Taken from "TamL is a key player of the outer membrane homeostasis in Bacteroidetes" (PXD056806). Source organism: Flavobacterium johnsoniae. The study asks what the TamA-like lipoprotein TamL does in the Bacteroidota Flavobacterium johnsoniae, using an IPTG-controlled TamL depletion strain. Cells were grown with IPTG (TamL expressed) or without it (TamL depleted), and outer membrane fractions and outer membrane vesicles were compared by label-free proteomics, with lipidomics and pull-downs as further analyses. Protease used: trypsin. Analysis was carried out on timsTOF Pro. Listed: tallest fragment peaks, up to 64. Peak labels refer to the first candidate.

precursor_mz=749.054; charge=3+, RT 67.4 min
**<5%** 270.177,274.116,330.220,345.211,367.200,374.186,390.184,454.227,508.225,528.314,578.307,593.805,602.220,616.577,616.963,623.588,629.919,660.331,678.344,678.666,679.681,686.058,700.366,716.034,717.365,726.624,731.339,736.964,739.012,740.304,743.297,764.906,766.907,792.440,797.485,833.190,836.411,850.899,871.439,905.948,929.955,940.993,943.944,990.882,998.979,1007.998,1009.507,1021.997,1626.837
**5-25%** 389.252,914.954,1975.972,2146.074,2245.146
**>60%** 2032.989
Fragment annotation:
y3	367.200
b7-18	700.366
y19^3	716.034
b14^2	766.907
y15^2	871.439
y16-18^2	905.948
y16^2	914.954
y18-18^2	1007.998
y14	1626.837
y17	1975.972
y18	2032.989
y19	2146.074
p	2245.146
Peptide: VIGFSDVTVLHNHLNTMGYK (0.90)
Modifications: none; Chemical formula: C101H157N27O29S; Calculated mass: 2244.1361 Da; Share of listed intensity explained: 71%; Neutral mass: 2244.140 Da